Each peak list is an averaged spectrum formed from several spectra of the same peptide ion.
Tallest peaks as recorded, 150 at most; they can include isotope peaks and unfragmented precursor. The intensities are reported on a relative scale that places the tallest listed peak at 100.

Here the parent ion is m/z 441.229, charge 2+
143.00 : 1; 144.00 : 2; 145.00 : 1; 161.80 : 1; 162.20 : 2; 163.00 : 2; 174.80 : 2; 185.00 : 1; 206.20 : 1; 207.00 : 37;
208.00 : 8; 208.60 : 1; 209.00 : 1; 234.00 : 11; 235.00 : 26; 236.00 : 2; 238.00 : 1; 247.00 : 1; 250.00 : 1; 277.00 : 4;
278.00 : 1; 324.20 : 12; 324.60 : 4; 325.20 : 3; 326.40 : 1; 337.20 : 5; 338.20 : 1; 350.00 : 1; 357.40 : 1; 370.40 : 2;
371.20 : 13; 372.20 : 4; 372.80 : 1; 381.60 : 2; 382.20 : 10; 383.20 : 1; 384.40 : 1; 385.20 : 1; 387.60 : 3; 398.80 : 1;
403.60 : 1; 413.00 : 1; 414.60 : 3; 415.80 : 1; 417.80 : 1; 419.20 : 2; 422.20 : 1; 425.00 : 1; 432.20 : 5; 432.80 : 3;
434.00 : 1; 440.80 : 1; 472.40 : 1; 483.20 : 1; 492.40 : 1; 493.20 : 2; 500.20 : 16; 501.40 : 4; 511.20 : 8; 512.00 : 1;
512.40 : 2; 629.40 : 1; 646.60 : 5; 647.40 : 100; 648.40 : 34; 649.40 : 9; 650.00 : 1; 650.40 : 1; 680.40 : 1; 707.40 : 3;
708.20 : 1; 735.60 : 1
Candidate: SFFEPVR
Certainty: highly likely, 90%
Runners-up: none close
Formula: C42H60N10O11 | Monoisotopic mass: 880.4443 Da | Share of listed intensity explained: 72% | Backbone bonds with an ion: 4 of 6 | Stretches of unproven order: S1-F2, P5-V6
Peak labels: 207.00 is a_2, 235.00 is b_2, 324.20 is y_5(2+), 371.20 is y_3, 372.20 is y_3 isotope, 382.20 is b_3, 383.20 is b_3 isotope, 432.20 is prec-18(2+), 500.20 is y_4, 501.40 is y_4 isotope, 511.20 is b_4, 647.40 is y_5, 648.40 is y_5 isotope, 707.40 is b_6

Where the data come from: Material from Danio rerio was analysed. Dissociation method: CID. The fragment scans are low resolution (about ±0.5 m/z).